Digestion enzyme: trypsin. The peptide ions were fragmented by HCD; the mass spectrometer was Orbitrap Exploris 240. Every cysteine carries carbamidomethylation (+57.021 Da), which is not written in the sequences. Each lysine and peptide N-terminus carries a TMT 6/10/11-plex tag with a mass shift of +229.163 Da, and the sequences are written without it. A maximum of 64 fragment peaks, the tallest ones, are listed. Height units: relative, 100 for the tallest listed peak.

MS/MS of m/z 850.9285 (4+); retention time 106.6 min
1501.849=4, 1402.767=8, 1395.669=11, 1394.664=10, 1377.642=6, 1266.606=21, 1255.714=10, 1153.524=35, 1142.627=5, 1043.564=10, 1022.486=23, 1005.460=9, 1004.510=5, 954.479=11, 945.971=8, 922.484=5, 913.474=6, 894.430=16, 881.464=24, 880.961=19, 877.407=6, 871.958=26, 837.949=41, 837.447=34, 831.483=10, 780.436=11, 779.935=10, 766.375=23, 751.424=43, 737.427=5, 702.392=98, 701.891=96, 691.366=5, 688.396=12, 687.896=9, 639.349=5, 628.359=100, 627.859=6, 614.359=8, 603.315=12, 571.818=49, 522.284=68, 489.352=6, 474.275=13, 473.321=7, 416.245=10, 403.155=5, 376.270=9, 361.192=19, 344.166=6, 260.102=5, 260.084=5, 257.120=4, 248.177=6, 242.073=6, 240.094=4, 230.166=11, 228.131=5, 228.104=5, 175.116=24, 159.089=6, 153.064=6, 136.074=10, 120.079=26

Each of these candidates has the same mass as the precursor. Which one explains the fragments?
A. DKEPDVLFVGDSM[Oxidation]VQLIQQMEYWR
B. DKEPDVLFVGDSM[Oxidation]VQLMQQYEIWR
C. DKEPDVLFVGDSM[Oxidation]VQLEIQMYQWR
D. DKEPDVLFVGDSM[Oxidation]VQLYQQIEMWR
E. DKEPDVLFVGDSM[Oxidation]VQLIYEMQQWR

Choose B, DKEPDVLFVGDSM[Oxidation]VQLMQQYEIWR.

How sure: very high, 99%
Annotated peaks: 120.08 -> immonium F; 136.07 -> immonium Y; 159.09 -> immonium W; 175.12 -> y1; 228.13 -> int. VQ; 230.17 -> cleaved tag; 242.07 -> int. GDS-H2O; 257.12 -> int. QQ; 260.08 -> int. GDS; 260.10 -> int. MQ; 344.17 -> y2-NH3; 361.19 -> y2; 416.25 -> b3²⁺; 474.28 -> y3; 522.28 -> b5²⁺; 571.82 -> b6²⁺; 603.32 -> y4; 628.36 -> b7²⁺; 701.89 -> b8²⁺; 702.39 -> b8²⁺ 13C; 751.42 -> b9²⁺; 766.38 -> y5; 779.94 -> b10²⁺; 780.44 -> b10²⁺ 13C; 831.48 -> b3; 837.45 -> b11²⁺; 837.95 -> b11²⁺ 13C; 871.96 -> b12-H2O²⁺; 877.41 -> y6-NH3; 880.96 -> b12²⁺; 881.46 -> b12²⁺ 13C; 894.43 -> y6; 945.97 -> b13-NH3²⁺; 954.48 -> b13²⁺; 1005.46 -> y7-NH3; 1022.49 -> y7; 1043.56 -> b5; 1142.63 -> b6; 1153.52 -> y8; 1255.71 -> b7; 1266.61 -> y9; 1377.64 -> y10-NH3; 1394.66 -> y10; 1395.67 -> y10 13C; 1402.77 -> b8; 1501.85 -> b9